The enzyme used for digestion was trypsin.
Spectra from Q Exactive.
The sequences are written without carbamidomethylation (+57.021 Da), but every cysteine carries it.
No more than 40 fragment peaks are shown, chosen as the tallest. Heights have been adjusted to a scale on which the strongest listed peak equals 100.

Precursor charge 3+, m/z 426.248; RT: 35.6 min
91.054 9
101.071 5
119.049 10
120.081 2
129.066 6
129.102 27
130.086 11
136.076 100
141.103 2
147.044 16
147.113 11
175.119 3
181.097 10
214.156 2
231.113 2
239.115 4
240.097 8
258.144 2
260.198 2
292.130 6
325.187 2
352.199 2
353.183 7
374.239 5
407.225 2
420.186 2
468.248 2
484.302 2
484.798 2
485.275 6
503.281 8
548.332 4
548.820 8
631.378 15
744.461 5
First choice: YQQLIKENLK [0.99]
Molecular formula: C58H97N15O17; Theoretical neutral mass: 1275.7187 Da; Matched intensity: 72%; Backbone bonds with an ion: 8 of 9; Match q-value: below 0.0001; Neutral mass: 1275.722 Da; Residues the ladder does not order: Y1-Q2
Assignments: 147.113 = y1, 260.198 = y2, 374.239 = y3, 503.281 = y4, 631.378 = y5, 744.461 = y6, 292.130 = b2, 420.186 = b3, 129.102 = y1-H2O, 130.086 = y1-NH3, 485.275 = y4-H2O, 484.302 = y8-H2O²⁺, 484.798 = y8-NH3²⁺, 548.332 = y9-H2O²⁺, 548.820 = y9-NH3²⁺, 258.144 = int KE, 101.071 = Q immonium, 136.076 = Y immonium